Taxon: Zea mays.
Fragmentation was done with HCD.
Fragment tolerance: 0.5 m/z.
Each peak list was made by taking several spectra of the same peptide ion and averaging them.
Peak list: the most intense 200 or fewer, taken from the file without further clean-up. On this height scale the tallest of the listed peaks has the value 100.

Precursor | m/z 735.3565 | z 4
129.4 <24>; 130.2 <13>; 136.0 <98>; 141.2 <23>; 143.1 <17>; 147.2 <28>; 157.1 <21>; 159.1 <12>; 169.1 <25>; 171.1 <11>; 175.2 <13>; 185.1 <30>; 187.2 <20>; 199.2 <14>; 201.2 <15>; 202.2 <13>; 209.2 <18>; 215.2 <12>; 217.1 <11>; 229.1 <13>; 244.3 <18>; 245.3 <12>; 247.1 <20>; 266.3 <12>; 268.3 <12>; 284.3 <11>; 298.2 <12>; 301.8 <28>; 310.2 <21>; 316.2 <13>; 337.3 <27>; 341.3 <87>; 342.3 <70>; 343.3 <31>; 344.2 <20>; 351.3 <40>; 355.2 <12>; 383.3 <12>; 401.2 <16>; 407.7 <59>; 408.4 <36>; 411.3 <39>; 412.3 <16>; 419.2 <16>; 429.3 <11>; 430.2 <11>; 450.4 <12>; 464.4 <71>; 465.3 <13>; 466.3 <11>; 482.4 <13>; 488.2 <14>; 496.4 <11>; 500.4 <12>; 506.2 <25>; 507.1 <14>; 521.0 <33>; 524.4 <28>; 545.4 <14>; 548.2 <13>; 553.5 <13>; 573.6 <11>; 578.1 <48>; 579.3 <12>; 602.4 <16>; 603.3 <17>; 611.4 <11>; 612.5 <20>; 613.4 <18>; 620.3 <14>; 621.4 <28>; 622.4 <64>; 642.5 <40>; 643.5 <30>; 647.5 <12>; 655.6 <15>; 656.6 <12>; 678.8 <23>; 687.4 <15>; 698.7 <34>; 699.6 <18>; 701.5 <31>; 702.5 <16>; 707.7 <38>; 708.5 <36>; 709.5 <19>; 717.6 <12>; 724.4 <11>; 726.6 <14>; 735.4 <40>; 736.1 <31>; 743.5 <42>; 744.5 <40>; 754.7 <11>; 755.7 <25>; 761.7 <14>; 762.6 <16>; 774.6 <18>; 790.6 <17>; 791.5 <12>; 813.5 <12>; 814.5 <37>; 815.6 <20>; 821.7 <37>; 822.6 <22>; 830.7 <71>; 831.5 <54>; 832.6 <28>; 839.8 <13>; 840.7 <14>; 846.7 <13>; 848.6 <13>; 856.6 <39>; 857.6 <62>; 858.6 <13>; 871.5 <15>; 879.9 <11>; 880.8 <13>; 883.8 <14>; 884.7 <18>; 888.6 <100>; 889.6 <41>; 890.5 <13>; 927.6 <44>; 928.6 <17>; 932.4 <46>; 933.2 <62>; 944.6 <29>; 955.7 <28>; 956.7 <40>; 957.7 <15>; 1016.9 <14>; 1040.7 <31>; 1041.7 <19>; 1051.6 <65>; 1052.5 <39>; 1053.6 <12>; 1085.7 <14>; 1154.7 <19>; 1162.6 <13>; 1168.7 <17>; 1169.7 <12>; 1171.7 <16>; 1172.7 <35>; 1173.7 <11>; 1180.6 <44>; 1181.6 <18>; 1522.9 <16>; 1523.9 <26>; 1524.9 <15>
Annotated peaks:
147.2 y1 +K
310.2 y2 +Y
411.3 y3 +T
524.4 y4 +L
687.4 y5 +Y
774.6 y6 +S
831.5 y7 +G
888.6 y8 +G
1051.6 y9 +Y
1180.6 y10 +E
209.2 b2 +HA
266.3 b3 +G
337.3 b4 +A
169.1 b4 2+
545.4 b6 +AH
602.4 b7 +G
301.8 b7 2+
701.5 b8 +V
351.3 b8 2+
814.5 b9 +L
407.7 b9 2+
927.6 b10 +L
464.4 b10 2+
1040.7 b11 +L
521.0 b11 2+
1154.7 b12 +N
578.1 b12 2+
621.4 b13 2+ +S
707.7 b15 2+ +N[+0.9840]G
830.7 b17 2+ +MD
879.9 b18 2+ +V
944.6 b19 2+ +E
813.5 y7-H2O
1162.6 y10-H2O
136.0 Y immonium
702.5 b8 isotope
815.6 b9 isotope
832.6 y7 isotope
889.6 y8 isotope
928.6 b10 isotope
1041.7 b11 isotope
1052.5 y9 isotope
1181.6 y10 isotope
Leading candidate: HAGAAHGVLLLNSN[+0.9840]GMDVEYGGSYLTYK [probable, 95%]
Monoisotopic mass: 2937.3967 Da; Residues whose order the peaks leave open: H1-A2, A5-H6, N14-G15, M16-D17